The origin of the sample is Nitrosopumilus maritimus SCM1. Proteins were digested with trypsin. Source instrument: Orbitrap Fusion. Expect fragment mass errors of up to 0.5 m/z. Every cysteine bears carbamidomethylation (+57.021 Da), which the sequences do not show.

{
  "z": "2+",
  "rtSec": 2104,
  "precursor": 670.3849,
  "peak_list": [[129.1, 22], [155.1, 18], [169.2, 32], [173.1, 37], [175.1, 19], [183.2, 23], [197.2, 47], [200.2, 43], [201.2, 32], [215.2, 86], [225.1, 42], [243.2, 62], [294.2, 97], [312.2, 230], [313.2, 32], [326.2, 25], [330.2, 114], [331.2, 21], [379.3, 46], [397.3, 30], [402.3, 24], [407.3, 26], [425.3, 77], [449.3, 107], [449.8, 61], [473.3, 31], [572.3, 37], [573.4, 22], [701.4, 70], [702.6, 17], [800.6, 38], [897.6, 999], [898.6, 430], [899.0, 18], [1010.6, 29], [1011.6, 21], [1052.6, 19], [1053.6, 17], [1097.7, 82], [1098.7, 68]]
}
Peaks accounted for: 175.1 [y1]; 402.3 [y4]; 473.3 [y5]; 572.3 [y6]; 701.4 [y7]; 800.6 [y8]; 897.6 [y9]; 449.3 [y9^2]; 1010.6 [y10]; 1097.7 [y11]; 243.2 [b2]; 330.2 [b3]; 1052.6 [b11]; 225.1 [b2-H2O]; 312.2 [b3-H2O]; 425.3 [b4-H2O]; 215.2 [a2]; 702.6 [y7 13C]; 898.6 [y9 13C]; 1011.6 [y10 13C]; 1098.7 [y11 13C]
Peptide: ELSIPVEVAGGLR
ID confidence: 0.99
Precursor error: +3.4 ppm
Cleavages seen: 10 of 12
Measured neutral mass: 1338.755 Da
Residues whose order the peaks leave open: E1-L2